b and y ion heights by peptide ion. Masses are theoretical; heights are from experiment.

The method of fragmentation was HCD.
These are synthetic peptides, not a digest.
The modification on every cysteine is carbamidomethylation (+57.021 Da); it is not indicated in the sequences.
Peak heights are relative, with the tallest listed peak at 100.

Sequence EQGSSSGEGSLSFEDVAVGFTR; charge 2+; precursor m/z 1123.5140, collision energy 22
175.12/8% "y1"
258.11/3% "b2"
276.17/16% "y2"
402.16/3% "b4"
423.24/7% "y3"
480.26/100% "y4"
489.19/3% "b5"
576.23/4% "b6"
579.32/28% "y5"
650.36/57% "y6"
749.43/14% "y7"
762.29/13% "b8"
864.46/19% "y8"
879.42/3% "y17++"
906.34/3% "b10"
922.94/4% "y18++"
966.45/3% "y19++"
993.50/23% "y9"
994.96/47% "y20++"
1019.43/18% "b11"
1058.99/4% "y21++"
1140.57/32% "y10"
1227.60/57% "y11"
1253.53/4% "b13"
1340.68/18% "y12"
1382.57/3% "b14"
1427.72/13% "y13"
1484.74/38% "y14"
1497.60/3% "b15"
1596.67/14% "b16"
1613.78/3% "y15"
1667.70/12% "b17"
1670.80/16% "y16"
1757.83/12% "y17"
1766.77/23% "b18"
1844.87/3% "y18"
1970.86/3% "b20"
1988.92/3% "y20"

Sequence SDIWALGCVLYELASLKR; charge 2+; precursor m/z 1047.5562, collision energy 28
175.12/14% "y1"
303.21/5% "y2"
316.15/16% "b3"
502.23/13% "b4"
503.33/7% "y4"
573.27/48% "b5"
574.37/12% "y5"
686.35/12% "b6"
687.45/11% "y6"
704.88/8% "y12++"
743.37/6% "b7"
761.43/15% "y13++"
796.95/15% "y14++"
816.49/12% "y7"
889.98/29% "y15++"
946.53/13% "y16++"
979.56/27% "y8"
1002.47/8% "b9"
1092.64/34% "y9"
1115.56/6% "b10"
1191.71/15% "y10"
1351.74/26% "y11"
1408.76/100% "y12"
1521.85/47% "y13"
1592.88/32% "y14"
1778.96/5% "y15"

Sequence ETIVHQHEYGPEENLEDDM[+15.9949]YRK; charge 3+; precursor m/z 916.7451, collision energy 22
344.18/35% "b3"
569.27/15% "b9++"
580.31/35% "b5"
600.27/27% "y9++"
613.31/33% "y4"
708.37/25% "b6"
728.34/42% "y5"
775.35/35% "b13++"
777.84/30% "y12++"
806.35/29% "y13++"
832.37/54% "b14++"
843.37/32% "y6"
887.88/81% "y14++"
888.91/100% "b15++"
952.40/28% "y15++"
953.43/46% "b16++"
972.41/40% "y7"
974.47/29% "b8"
1010.95/56% "b17++"
1020.93/41% "y16++"
1068.46/45% "b18++"
1084.96/45% "y17++"
1137.53/23% "b9"
1153.49/75% "y18++"
1199.54/18% "y9"
1203.03/15% "y19++"
1301.56/20% "b21++"

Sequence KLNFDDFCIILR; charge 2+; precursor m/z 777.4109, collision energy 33
175.12/81% "y1"
242.19/44% "b2"
288.20/34% "y2"
356.23/28% "b3"
401.29/35% "y3"
503.30/13% "b4"
514.37/18% "y4"
520.73/2% "b8++"
599.80/2% "y9++"
618.32/19% "b5"
674.40/33% "y5"
713.36/2% "y11++"
733.35/17% "b6"
821.47/91% "y6"
880.42/5% "b7"
936.50/71% "y7"
1040.45/5% "b8"
1051.52/85% "y8"
1153.53/8% "b9"
1198.59/61% "y9"
1266.62/4% "b10"
1312.64/100% "y10"
1425.72/30% "y11"

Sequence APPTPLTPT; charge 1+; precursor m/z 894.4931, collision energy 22
169.10/2% "b2"
217.12/3% "y2"
266.15/1% "b3"
318.17/3% "y3"
367.20/7% "b4"
464.25/1% "b5"
528.30/57% "y5"
577.33/13% "b6"
629.35/1% "y6"
678.38/100% "b7"
726.40/14% "y7"
775.43/2% "b8"
823.46/16% "y8"

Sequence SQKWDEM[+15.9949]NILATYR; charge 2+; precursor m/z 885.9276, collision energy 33
175.12/74% "y1"
216.10/100% "b2"
338.18/32% "y2"
344.19/23% "b3"
439.23/36% "y3"
510.27/59% "y4"
530.27/49% "b4"
623.35/71% "y5"
736.44/19% "y6"
778.38/70% "y12++"
850.48/26% "y7"
997.51/21% "y8"
1241.58/63% "y10"
1427.66/48% "y11"

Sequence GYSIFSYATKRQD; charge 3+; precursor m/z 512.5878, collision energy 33
134.04/2% "y1"
221.09/24% "b2"
262.10/2% "y2"
273.65/1% "y4++"
308.12/10% "b3"
324.18/2% "y5++"
359.70/4% "y6++"
418.20/9% "y3"
441.23/17% "y7++"
484.74/35% "y8++"
546.30/8% "y4"
558.28/100% "y9++"
614.82/20% "y10++"
647.35/22% "y5"
658.34/75% "y11++"
718.38/30% "y6"
881.45/18% "y7"
968.48/29% "y8"
1115.55/20% "y9"

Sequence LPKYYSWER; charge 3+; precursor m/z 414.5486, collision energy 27
175.12/12% "y1"
211.14/2% "b2"
245.62/1% "y3++"
289.14/3% "y4++"
304.16/17% "y2"
333.19/1% "b5++"
339.24/1% "b3"
370.67/1% "y5++"
376.70/1% "b6++"
452.20/1% "y6++"
469.74/1% "b7++"
490.24/25% "y3"
502.30/2% "b4"
516.25/30% "y7++"
534.26/1% "b8++"
564.78/100% "y8++"
577.27/27% "y4"
665.37/1% "b5"
740.34/23% "y5"
752.40/1% "b6"
903.40/59% "y6"
1031.49/7% "y7"

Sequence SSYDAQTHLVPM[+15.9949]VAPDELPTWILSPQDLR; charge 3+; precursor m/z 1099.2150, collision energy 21
175.12/3% "y1"
288.20/6% "y2"
403.23/2% "y3"
453.16/1% "b4"
502.23/1% "b9++"
524.20/1% "b5"
531.29/1% "y4"
564.31/1% "y9++"
600.29/1% "b11++"
628.34/39% "y5"
652.26/1% "b6"
663.36/55% "y11++"
673.81/8% "b12++"
715.37/52% "y6"
719.91/6% "y12++"
723.34/20% "b13++"
753.30/1% "b7"
758.86/45% "b14++"
807.39/2% "b15++"
828.46/31% "y7"
864.90/1% "b16++"
890.47/48% "y15++"
925.99/15% "y16++"
929.42/15% "b17++"
941.54/20% "y8"
975.52/1% "y17++"
985.96/65% "b18++"
1003.45/4% "b9"
1034.49/3% "b19++"
1085.01/7% "b20++"
1097.56/81% "y19++"
1102.52/100% "b10"
1127.62/8% "y9"
1147.10/2% "y20++"
1178.05/14% "b21++"
1228.67/4% "y10"
1234.59/23% "b22++"
1291.14/22% "b23++"
1322.69/1% "y23++"
1325.72/73% "y11"
1334.65/13% "b24++"
1346.60/2% "b12"
1438.81/4% "y12"
1445.67/11% "b13"
1447.21/1% "b26++"
1479.76/1% "y26++"
1504.72/1% "b27++"
1516.71/26% "b14"
1567.85/2% "y13"
1682.87/1% "y14"
1779.93/17% "y15"
1850.96/2% "y16"
1857.83/1% "b17"
1970.92/7% "b18"

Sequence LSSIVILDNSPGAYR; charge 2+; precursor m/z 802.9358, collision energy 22
175.12/12% "y1"
201.12/11% "b2"
288.16/11% "b3"
338.18/20% "y2"
401.24/29% "b4"
409.22/3% "y3"
466.24/5% "y4"
496.74/1% "y9++"
500.31/71% "b5"
553.29/4% "y10++"
563.29/64% "y5"
602.82/5% "y11++"
613.39/48% "b6"
650.33/28% "y6"
659.36/4% "y12++"
702.88/6% "y13++"
726.48/22% "b7"
764.37/36% "y7"
841.50/10% "b8"
879.40/90% "y8"
955.55/8% "b9"
992.48/100% "y9"
1042.58/14% "b10"
1105.56/91% "y10"
1204.63/42% "y11"
1267.69/4% "b13"
1317.72/2% "y12"

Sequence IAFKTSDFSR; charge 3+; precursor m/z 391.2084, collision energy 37
175.12/27% "y1"
185.13/9% "b2"
262.15/11% "y2"
409.22/71% "y3"
420.71/5% "y7++"
494.25/1% "y8++"
524.25/10% "y4"
611.28/43% "y5"
712.33/100% "y6"
840.42/24% "y7"
987.49/2% "y8"